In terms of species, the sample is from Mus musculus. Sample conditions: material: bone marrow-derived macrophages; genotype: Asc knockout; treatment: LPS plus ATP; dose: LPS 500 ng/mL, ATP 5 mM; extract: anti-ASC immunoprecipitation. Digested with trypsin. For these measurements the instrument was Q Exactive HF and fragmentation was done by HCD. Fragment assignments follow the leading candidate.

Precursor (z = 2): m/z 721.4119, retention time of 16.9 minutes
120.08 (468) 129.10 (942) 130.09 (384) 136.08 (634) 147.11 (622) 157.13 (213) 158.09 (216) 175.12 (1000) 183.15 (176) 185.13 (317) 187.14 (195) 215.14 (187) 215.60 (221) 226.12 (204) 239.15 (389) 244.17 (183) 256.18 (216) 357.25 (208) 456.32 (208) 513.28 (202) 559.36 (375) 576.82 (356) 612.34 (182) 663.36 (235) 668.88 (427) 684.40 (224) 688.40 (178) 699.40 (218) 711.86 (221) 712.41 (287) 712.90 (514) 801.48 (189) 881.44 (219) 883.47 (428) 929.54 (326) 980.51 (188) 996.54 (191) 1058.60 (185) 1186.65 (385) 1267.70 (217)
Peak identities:
158.09 y1-NH3
175.12 y1
187.14 int LT-CO
215.14 int LT
239.15 b2-NH3
256.18 b2
513.28 b4
559.36 y5
663.36 y11-NH3^2
688.40 y6
712.41 parent-H2O^2
712.90 parent-NH3^2
801.48 y7
883.47 b7
929.54 y8
996.54 b8
1058.60 y9
1186.65 y10
1267.70 b11
ID: VRQEQLELTLGR
Confidence in the match: 99%
PTMs: none
Theoretical neutral mass: 1440.8049 Da
Source protein: Microtubule-actin cross-linking factor 1, isoforms 1/2/3/4 (Macf1, Q9QXZ0)
Taxon: Mus musculus
Neutral mass: 1440.809 Da